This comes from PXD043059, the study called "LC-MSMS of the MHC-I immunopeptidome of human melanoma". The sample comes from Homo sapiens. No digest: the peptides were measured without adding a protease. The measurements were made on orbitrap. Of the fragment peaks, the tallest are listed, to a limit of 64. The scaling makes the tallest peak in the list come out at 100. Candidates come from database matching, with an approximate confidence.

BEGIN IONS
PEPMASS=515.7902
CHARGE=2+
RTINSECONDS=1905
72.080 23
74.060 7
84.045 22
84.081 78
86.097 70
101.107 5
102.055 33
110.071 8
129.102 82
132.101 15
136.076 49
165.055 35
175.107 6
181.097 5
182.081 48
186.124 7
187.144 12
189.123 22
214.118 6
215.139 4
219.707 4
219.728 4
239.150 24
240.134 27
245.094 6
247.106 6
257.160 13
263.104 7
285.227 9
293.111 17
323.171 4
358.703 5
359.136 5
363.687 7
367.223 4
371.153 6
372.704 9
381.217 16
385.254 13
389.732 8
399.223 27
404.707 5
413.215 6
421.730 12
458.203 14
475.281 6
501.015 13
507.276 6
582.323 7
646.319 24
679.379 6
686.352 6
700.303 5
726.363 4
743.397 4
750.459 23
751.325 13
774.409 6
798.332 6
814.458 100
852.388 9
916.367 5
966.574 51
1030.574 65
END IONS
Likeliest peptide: KQKPM(ox)NVGL - 99%
Mods: oxidation on M5
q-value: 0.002
Source protein: ATP-dependent RNA helicase DDX18 (DDX18, Q9NVP1)
Taxon: Homo sapiens
Stretches of unproven order: K1-Q2, P4-V7
Assignments: Imm-V = 72.080 | Imm-Q-NH3 = 84.045 | Imm-K-NH3 = 84.081 | Imm-L/I = 86.097 | a1 = 101.107 | y1 = 132.101 | y2 = 189.123 | b2-H2O = 239.150 | b2-NH3 = 240.134 | b2 = 257.160 | internal PM(ox)N = 359.136 | b6-NH3^2+ = 363.687 | b3 = 385.254 | b7-NH3^2+ = 413.215 | b7^2+ = 421.730 | internal PM(ox)NV = 458.203 | precursor-NH3^2+ = 507.276 | y6-CH4SO = 582.323 | y6 = 646.319 | b6-NH3 = 726.363 | y7 = 774.409 | precursor = 1030.574